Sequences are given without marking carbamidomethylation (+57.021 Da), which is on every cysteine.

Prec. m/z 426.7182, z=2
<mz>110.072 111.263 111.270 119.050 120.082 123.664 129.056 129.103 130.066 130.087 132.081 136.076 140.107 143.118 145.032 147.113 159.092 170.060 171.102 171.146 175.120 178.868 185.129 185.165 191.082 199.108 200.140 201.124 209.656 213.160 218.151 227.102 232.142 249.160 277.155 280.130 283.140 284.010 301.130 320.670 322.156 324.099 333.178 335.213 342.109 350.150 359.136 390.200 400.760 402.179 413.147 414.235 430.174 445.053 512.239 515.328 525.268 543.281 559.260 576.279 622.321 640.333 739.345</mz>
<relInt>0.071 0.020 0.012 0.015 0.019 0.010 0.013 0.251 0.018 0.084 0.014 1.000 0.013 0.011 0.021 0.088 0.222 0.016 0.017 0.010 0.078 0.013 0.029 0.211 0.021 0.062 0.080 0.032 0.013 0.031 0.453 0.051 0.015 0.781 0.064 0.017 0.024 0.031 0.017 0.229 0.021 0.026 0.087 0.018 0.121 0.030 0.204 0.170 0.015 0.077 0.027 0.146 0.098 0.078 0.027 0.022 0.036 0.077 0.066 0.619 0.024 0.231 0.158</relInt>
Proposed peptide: IYWGDAK
Confidence in the match: 50%
Other candidates: LYWGDAK (50%)
Observed mass: 851.422 Da
Peak labels (first sequence):
m/z 147.113: y1
m/z 218.151: y2
m/z 333.178: y3
m/z 390.200: y4
m/z 576.279: y5
m/z 739.345: y6
m/z 277.155: b2
m/z 129.103: y1-H2O
m/z 130.087: y1-NH3
m/z 200.140: y2-H2O
m/z 201.124: y2-NH3
m/z 280.130: y5-NH3++
m/z 249.160: a2
m/z 322.156: int(YW-CO)
m/z 350.150: int(YW)
m/z 359.136: int(WGD)
m/z 430.174: int(WGDA)
m/z 136.076: immonium Y
m/z 159.092: immonium W

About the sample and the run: The sample was obtained from Homo sapiens. Digested with trypsin. Which fragmentation method? HCD.